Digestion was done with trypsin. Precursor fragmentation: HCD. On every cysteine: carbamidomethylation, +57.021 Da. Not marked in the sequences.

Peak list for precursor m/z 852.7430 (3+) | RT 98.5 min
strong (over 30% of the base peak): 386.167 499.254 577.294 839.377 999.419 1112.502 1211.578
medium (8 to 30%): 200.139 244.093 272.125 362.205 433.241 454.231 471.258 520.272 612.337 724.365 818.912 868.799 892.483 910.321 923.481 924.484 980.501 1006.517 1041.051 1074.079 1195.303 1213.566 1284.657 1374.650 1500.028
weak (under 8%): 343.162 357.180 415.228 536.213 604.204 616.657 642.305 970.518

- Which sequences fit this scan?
  [Carbamyl]-VENILLNDGGNYVLCDFGSATNK, probability 99%

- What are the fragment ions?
  362.21 -> y3; 433.24 -> y4; 520.27 -> y5; 577.29 -> y6; 724.37 -> y7; 839.38 -> y8; 999.42 -> y9; 1112.50 -> y10; 1211.58 -> y11; 1374.65 -> y12; 272.13 -> b2; 386.17 -> b3; 499.25 -> b4; 612.34 -> b5; 415.23 -> y4-H2O; 471.26 -> a4; 244.09 -> internal EN; 343.16 -> internal LND; 357.18 -> internal ENI

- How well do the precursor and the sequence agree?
  m/z (calc) = 852.7393; error = +4.3 ppm.

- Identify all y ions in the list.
  y3, y4, y5, y6, y7, y8, y9, y10, y11 and y12.

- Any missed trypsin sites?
  Missed cleavages: none.

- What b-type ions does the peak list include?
  b2, b3, b4 and b5.